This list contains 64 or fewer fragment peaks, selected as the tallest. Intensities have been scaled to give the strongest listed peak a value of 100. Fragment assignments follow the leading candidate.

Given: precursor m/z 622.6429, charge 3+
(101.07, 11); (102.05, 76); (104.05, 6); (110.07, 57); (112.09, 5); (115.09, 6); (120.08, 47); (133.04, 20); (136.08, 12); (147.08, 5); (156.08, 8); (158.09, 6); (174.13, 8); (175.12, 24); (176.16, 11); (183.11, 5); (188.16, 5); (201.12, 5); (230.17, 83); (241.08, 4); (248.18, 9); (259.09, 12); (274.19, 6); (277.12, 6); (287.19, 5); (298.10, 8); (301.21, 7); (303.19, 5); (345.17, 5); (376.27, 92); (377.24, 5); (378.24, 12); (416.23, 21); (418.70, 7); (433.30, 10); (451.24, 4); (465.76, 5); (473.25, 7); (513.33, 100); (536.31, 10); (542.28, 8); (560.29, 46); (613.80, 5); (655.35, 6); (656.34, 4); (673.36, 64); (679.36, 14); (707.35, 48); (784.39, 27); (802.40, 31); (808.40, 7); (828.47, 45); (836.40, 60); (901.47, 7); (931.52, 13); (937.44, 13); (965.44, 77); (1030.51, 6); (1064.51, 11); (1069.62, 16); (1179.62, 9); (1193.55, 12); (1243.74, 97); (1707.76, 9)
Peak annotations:
102.05: imm. E
110.07: imm. H
120.08: imm. F
133.04: imm. C(cam)
230.17: whole tag
241.08: int(EE-H2O)
259.09: int(EE)
277.12: int(FE)
298.10: int(C(cam)H)
301.21: b1
376.27: y1
416.23: b2
451.24: y5++
473.25: b3
513.33: y2
542.28: b4-H2O
560.29: b4
655.35: y3-H2O
656.34: y3-NH3
673.36: y3
679.36: a5
707.35: b5
784.39: y4-H2O
802.40: y4
808.40: a6
836.40: b6
901.47: y5
937.44: a7
965.44: b7
1030.51: y6
1064.51: b8
1193.55: b9
Interpretation: (tmt)-ADGSFEEVQ(deam)C(cam)HK(tmt) 0.99
PTMs: a TMT 6/10/11-plex tag on the N-terminus, deamidation on Q9, carbamidomethylation on C10 and a TMT 6/10/11-plex tag on K12
Elemental formula: C74[13C]8H126N18[15N]2O27S
Monoisotopic mass: 1864.9031 Da
Error: +2.0 ppm
Backbone bonds with an ion: 11 of 11
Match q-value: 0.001
Source protein: Thyroglobulin type-1 domain-containing protein (NEMVEDRAFT_v1g107566, A7S7C0)
Order not shown by the fragments: none

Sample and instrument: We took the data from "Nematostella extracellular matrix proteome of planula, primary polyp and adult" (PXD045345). organism=Nematostella vectensis. Recorded for this sample: material: decellularized mesoglea (extracellular matrix). Digested with trypsin. The instrument used was Q Exactive.